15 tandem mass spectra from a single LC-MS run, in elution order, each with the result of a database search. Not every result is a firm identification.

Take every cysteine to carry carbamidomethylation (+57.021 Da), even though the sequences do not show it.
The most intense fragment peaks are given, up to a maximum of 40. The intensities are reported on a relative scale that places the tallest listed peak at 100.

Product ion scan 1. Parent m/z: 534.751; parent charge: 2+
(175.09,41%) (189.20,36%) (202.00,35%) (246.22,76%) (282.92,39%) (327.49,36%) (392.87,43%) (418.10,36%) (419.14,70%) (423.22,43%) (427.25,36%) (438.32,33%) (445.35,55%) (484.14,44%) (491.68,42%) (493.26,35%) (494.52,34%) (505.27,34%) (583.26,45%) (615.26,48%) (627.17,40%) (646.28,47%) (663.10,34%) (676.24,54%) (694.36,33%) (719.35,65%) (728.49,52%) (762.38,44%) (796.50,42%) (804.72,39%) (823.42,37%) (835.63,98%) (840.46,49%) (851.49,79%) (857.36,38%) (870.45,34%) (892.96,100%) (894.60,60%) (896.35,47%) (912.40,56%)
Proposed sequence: none found

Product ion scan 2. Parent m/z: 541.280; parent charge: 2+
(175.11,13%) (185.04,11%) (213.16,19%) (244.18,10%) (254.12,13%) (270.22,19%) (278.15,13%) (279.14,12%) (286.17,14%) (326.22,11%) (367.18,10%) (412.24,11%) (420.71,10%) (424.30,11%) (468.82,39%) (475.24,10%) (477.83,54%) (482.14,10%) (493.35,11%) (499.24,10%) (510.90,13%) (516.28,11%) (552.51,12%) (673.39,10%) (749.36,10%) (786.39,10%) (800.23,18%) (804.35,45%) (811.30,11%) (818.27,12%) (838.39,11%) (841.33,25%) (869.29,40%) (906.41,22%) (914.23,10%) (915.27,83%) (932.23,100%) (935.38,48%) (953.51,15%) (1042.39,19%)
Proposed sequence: RPFTSTNMK [leaning, 70%]
Annotated peaks: [(254.12, "b_2"), (278.15, "y_2"), (475.24, "y_4-H2O"), (493.35, "y_4"), (673.39, "b_6-NH3"), (786.39, "b_7-H2O"), (804.35, "b_7"), (811.30, "y_7-NH3"), (935.38, "b_8")]

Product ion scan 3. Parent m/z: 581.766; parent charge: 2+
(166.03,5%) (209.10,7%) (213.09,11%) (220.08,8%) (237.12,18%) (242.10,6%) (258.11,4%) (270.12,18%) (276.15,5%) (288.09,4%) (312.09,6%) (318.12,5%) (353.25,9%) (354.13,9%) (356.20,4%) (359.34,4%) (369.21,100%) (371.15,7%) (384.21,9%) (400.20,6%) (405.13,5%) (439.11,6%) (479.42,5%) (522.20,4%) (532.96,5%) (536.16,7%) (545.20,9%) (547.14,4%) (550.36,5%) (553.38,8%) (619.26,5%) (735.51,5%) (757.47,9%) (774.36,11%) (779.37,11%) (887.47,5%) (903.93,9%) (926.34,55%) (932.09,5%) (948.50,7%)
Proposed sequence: VHFCVDEEK [fairly confident, 90%]
Chemical formula: C50H75N13O17S; Residues the ladder does not order: V1-H2, V5-D6, E8-K9
Annotated peaks: [(209.10, "a_2"), (220.08, "b_2-NH3"), (237.12, "b_2"), (258.11, "y_2-H2O"), (276.15, "y_2"), (356.20, "a_3"), (384.21, "b_3"), (405.13, "y_3"), (619.26, "y_5"), (779.37, "y_6"), (887.47, "b_7"), (926.34, "y_7")]

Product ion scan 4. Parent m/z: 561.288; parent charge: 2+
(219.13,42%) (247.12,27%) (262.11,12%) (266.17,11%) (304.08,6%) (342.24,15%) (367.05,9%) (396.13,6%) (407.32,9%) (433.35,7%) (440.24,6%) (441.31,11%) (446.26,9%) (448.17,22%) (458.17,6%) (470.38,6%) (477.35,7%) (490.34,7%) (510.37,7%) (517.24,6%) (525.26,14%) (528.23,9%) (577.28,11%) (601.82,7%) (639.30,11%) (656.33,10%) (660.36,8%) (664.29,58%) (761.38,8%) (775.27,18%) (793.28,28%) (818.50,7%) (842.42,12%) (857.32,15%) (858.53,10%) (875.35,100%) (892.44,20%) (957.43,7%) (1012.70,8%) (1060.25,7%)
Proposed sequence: FVGGTEENIR [leaning, 80%]
Annotated peaks: [(219.13, "a_2"), (247.12, "b_2"), (304.08, "b_3"), (660.36, "y_5"), (761.38, "y_6"), (818.50, "y_7"), (857.32, "y_8-H2O"), (875.35, "y_8"), (957.43, "y_9-NH3")]

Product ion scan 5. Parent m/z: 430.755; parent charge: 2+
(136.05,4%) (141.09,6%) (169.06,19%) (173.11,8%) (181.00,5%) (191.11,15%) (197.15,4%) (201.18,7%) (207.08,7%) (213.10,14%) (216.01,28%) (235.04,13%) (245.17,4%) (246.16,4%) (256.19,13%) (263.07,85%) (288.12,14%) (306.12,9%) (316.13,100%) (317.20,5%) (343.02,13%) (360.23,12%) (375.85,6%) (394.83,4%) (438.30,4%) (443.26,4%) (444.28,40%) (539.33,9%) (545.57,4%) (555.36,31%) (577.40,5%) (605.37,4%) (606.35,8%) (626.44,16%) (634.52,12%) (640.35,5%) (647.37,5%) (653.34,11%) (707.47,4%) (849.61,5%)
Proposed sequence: YAAPVIAR [tentative, 50%]
Annotated peaks: [(207.08, "a_2"), (235.04, "b_2"), (246.16, "y_2"), (288.12, "b_3-H2O"), (306.12, "b_3"), (555.36, "y_5"), (626.44, "y_6")]

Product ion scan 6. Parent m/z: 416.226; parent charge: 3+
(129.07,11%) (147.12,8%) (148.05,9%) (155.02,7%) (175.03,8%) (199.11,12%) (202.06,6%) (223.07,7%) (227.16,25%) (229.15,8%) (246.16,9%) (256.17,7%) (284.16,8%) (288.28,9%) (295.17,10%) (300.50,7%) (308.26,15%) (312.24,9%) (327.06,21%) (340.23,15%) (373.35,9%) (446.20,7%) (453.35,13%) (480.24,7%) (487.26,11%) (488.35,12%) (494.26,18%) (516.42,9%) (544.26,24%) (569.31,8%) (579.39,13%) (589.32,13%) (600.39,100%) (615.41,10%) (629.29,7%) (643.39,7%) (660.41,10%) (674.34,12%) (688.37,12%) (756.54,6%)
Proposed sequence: AAIM[+15.9949]RELEAAR [tentative, 45%]
Annotated peaks: [(175.03, "y_1"), (229.15, "y_2-NH3"), (246.16, "y_2"), (256.17, "b_3"), (446.20, "y_4"), (688.37, "y_6 or b_6")]

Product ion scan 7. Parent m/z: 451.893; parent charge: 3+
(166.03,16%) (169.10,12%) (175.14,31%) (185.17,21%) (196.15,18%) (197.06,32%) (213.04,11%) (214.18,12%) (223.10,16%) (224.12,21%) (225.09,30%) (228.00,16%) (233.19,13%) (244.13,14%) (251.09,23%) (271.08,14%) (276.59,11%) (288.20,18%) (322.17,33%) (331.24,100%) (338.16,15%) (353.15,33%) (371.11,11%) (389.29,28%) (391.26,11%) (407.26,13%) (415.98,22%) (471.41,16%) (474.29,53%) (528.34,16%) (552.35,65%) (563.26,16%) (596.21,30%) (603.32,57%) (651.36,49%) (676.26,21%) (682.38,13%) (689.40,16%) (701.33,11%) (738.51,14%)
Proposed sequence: QLEQDHEWLR [fairly confident, 95%]
Chemical formula: C59H88N18O19; Residues the ladder does not order: Q1-E3, Q4-H6
Annotated peaks: [(175.14, "y_1"), (214.18, "a_2"), (224.12, "b_2-H2O"), (225.09, "b_2-NH3"), (288.20, "y_2"), (353.15, "b_3-H2O"), (371.11, "b_3"), (474.29, "y_3"), (603.32, "y_4")]

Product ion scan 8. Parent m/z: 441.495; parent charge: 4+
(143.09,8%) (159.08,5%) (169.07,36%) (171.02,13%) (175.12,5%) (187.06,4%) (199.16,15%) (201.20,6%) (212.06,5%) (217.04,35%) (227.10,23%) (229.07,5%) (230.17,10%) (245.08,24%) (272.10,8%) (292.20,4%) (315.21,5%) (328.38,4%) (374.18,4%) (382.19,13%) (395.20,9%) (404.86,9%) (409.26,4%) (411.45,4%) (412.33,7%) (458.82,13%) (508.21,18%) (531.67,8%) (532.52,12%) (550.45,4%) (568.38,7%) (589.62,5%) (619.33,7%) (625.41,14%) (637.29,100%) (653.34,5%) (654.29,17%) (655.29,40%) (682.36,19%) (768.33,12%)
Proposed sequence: VATQWNFYKPQKPR [fairly confident, 95%]
Chemical formula: C83H123N23O20; Residues the ladder does not order: V1-A2, T3-W5, Y8-K9, P10-P13
Annotated peaks: [(143.09, "a_2"), (159.08, "immonium W"), (171.02, "b_2"), (175.12, "y_1"), (272.10, "y_2 or b_3"), (382.19, "b_4-H2O or y_3-H2O"), (458.82, "y_7++"), (532.52, "y_8++"), (589.62, "y_9++"), (625.41, "y_5")]

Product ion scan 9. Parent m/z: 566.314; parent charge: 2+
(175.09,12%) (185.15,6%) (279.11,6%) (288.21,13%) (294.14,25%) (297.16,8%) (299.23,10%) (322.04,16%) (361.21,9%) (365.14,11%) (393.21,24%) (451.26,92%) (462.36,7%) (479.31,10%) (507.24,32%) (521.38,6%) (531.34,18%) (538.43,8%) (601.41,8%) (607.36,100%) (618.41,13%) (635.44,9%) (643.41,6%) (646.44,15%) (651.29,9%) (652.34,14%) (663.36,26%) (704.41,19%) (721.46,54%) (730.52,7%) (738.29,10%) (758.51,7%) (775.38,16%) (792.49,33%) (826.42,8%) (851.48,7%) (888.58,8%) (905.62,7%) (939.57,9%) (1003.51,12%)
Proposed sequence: EPIANGVYLR [confident, 99%]
Chemical formula: C51H82N14O15; Residues the ladder does not order: E1-P2, G6-V7
Annotated peaks: [(175.09, "y_1"), (288.21, "y_2"), (322.04, "b_3-H2O"), (361.21, "y_6++"), (393.21, "b_4-H2O"), (451.26, "y_3"), (507.24, "b_5-H2O"), (607.36, "y_5"), (663.36, "b_7-H2O"), (704.41, "y_6-NH3"), (721.46, "y_6"), (775.38, "y_7-NH3"), (792.49, "y_7"), (826.42, "b_8-H2O"), (888.58, "y_8-NH3"), (905.62, "y_8"), (939.57, "b_9-H2O")]

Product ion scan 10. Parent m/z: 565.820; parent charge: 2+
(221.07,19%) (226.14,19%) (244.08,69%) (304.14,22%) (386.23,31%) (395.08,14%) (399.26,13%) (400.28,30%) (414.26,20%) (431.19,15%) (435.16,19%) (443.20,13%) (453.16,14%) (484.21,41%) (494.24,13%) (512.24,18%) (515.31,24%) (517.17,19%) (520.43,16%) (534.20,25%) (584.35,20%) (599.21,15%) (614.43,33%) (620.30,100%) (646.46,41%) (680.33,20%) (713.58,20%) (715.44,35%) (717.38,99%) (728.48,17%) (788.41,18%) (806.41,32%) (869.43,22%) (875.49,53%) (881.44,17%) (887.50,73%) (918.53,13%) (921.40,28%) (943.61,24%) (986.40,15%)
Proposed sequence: GENIAVFGVPK [fairly confident, 90%]
Chemical formula: C52H83N13O15; Protein match: ATP-dependent 6-phosphofructokinase (pfk, Q9BIC6); Residues the ladder does not order: G1-I4, P10-K11
Annotated peaks: [(226.14, "y_2-H2O"), (244.08, "y_2"), (386.23, "a_4"), (400.28, "y_4"), (414.26, "b_4"), (584.35, "b_6"), (646.46, "y_6"), (717.38, "y_7"), (788.41, "b_8"), (869.43, "b_9-H2O"), (887.50, "b_9")]

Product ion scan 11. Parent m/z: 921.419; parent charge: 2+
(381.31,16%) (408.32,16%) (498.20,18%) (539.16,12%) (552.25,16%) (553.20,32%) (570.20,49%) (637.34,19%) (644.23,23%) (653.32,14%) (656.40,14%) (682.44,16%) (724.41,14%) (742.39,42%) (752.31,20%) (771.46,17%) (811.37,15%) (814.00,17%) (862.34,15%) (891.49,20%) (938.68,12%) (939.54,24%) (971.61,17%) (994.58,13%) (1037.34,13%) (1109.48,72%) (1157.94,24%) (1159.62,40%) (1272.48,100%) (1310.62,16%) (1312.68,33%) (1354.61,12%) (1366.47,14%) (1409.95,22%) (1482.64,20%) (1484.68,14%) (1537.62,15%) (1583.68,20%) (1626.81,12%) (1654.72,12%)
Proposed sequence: QITQVYGFYDECYR [fairly confident, 85%]
Chemical formula: C83H116N20O26S; Residues the ladder does not order: Q1-V5, G7-Y9, D10-E11, C12-R14
Annotated peaks: [(498.20, "y_3"), (552.25, "b_5-H2O"), (553.20, "b_5-NH3"), (570.20, "b_5"), (724.41, "y_5-H2O"), (742.39, "y_5"), (1109.48, "y_8"), (1272.48, "y_9"), (1354.61, "y_10-NH3"), (1482.64, "y_11-NH3"), (1583.68, "y_12-NH3")]

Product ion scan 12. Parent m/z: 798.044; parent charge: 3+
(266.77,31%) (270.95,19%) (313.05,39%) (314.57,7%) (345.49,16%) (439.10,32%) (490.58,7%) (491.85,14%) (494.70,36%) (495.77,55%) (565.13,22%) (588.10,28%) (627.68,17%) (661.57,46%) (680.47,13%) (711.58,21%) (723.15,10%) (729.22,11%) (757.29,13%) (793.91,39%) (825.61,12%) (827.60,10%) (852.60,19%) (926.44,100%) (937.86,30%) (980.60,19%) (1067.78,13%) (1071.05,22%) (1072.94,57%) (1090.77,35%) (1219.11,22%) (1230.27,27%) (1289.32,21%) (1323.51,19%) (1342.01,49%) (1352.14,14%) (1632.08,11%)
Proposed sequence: no reliable match

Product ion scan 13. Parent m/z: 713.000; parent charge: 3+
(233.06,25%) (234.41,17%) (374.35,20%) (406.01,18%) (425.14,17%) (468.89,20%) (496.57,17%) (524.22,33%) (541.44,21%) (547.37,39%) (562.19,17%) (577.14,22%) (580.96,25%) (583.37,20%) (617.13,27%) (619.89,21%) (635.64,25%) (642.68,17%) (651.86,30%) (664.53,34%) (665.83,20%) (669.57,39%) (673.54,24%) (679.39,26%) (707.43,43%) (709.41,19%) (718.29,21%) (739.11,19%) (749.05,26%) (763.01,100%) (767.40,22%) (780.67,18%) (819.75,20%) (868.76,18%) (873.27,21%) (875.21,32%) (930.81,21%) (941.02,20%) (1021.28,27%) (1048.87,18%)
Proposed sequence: no peptide assigned

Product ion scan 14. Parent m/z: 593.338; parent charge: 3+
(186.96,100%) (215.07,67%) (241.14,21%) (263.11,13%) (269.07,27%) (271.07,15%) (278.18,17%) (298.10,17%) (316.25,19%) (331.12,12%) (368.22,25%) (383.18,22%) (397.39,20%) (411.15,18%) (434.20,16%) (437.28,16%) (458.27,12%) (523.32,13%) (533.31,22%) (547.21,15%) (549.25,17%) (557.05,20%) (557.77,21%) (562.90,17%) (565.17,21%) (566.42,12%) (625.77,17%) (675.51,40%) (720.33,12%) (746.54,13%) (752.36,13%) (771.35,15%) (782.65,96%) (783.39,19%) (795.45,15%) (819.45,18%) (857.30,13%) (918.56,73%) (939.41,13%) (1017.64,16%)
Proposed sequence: DVTLQEALLGLHMPLK [fairly confident, 85%]
Chemical formula: C80H136N20O23S; Residues the ladder does not order: D1-V2, Q5-E6, A7-L9, G10-K16
Annotated peaks: [(186.96, "a_2"), (215.07, "b_2"), (316.25, "b_3"), (547.21, "y_10++"), (675.51, "y_12++"), (782.65, "y_14++"), (795.45, "y_7")]

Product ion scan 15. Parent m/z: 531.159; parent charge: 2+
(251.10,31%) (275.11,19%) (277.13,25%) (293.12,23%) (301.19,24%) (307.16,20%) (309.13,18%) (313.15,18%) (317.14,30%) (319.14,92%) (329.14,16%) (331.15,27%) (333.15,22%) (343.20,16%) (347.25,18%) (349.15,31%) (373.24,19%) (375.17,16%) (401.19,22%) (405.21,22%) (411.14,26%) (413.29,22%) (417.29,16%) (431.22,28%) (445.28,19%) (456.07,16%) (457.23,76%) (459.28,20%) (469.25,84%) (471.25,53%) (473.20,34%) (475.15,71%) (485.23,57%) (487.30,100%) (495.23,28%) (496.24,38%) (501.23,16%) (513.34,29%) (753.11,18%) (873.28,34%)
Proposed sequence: unidentified

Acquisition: organism=Leishmania donovani. Mid-log promastigotes lysed in SDS/urea buffer; S-Trap trypsin digestion or short-run SDS-PAGE in-gel digestion with trypsin or chymotrypsin; C18 desalting; nanoLC (180 min gradient, C18) on LTQ-Orbitrap Velos Pro, top-20 DDA with dynamic exclusion. Experimental condition: strain: HU3; material: promastigote cells; time: mid-logarithmic growth phase; medium: RPMI with 10% fetal bovine serum and hemin. Peptides were produced with trypsin as the protease. Tandem mass spectra were obtained on LTQ Orbitrap Velos. The fragment scans are low resolution (about ±0.5 m/z).